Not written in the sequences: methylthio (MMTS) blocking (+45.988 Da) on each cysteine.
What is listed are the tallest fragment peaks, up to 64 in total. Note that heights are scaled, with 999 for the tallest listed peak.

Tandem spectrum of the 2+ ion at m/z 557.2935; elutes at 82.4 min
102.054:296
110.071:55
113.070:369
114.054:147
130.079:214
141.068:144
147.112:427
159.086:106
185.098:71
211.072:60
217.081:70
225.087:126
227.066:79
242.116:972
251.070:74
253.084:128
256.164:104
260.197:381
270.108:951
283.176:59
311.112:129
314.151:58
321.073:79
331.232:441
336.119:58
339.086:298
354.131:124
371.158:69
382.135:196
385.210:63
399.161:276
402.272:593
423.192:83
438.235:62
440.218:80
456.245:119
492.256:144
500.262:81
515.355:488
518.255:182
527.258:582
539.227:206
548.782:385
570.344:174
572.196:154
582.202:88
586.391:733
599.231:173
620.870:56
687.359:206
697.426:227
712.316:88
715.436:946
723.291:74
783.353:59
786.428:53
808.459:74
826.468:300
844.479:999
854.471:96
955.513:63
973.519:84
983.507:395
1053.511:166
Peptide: (+26.02)-NEEEALAALK
Confidence: moderate, 80%
Alternatives: none in contention
Observed mass: 1112.572 Da
Interpreted peaks: 102.054 [Imm-E] | 113.070 [a(1)] | 141.068 [b(1)] | 147.112 [y(1)] | 242.116 [a(2)] | 253.084 [b(2)-NH3] | 256.164 [internal ALA] | 260.197 [y(2)] | 270.108 [b(2)] | 331.232 [y(3)] | 371.158 [a(3)] | 385.210 [internal EALA] | 402.272 [y(4)] | 515.355 [y(5)] | 548.782 [precursor-NH3^2] | 582.202 [b(5)-NH3] | 586.391 [y(6)] | 599.231 [b(5)] | 697.426 [y(7)-H2O] | 712.316 [b(6)] | 715.436 [y(7)] | 783.353 [b(7)] | 826.468 [y(8)-H2O] | 844.479 [y(8)] | 955.513 [y(9)-H2O] | 973.519 [y(9)]

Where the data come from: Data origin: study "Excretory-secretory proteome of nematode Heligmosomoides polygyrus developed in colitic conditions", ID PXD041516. This sample is of Heligmosomoides polygyrus bakeri origin. Sample conditions: material: excretory-secretory products; time: L4 stage (6 days post infection). Proteolysis: trypsin. The mass spectrometer was LTQ Orbitrap Elite.